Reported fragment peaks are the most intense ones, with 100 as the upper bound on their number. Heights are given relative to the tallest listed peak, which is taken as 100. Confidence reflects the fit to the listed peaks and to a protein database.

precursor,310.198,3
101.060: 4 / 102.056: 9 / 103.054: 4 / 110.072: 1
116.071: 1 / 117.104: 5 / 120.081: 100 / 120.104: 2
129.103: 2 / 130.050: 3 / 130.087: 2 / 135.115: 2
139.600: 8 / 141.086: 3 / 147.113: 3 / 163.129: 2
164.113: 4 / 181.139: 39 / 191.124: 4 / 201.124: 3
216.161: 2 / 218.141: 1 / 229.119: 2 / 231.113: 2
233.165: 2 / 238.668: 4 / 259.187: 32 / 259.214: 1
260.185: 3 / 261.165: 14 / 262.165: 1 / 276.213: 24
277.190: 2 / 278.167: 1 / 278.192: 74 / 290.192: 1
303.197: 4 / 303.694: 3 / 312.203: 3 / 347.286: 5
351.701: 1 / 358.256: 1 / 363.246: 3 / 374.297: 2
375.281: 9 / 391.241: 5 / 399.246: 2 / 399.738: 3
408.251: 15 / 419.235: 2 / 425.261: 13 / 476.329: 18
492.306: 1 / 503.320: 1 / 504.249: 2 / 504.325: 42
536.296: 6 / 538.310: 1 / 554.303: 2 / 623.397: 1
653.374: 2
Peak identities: 181.139 y1, 278.192 y2, 139.600 y2 2+, 425.261 y3, 554.303 y4, 653.374 y5, 408.251 y6 2+, 276.213 b2, 375.281 b3, 504.325 b4, 163.129 y1-H2O, 164.113 y1-NH3, 261.165 y2-NH3, 536.296 y4-H2O, 399.246 y6-H2O 2+, 399.738 y6-NH3 2+, 259.187 b2-NH3, 358.256 b3-NH3, 347.286 a3, 476.329 a4, 201.124 internal VE-CO, 229.119 internal VE, 391.241 internal R[Label:13C(6)]VE, 538.310 internal R[Label:13C(6)]VEF, 102.056 imm(E), 120.081 imm(F)
Rank 1: LR[Label:13C(6)]VEFPR[Label:13C(6)]
Confidence: 99%
Monoisotopic mass: 927.5693 Da | Explained intensity: 84% | Order not fixed by the main ion series: none

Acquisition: The origin of the sample is Homo sapiens. Experimental condition: strain: SNU-1; material: cells; health: stomach cancer; fraction: fraction 7. Proteolytic enzyme: trypsin. The peptide ions were fragmented by HCD; the mass spectrometer was Q Exactive.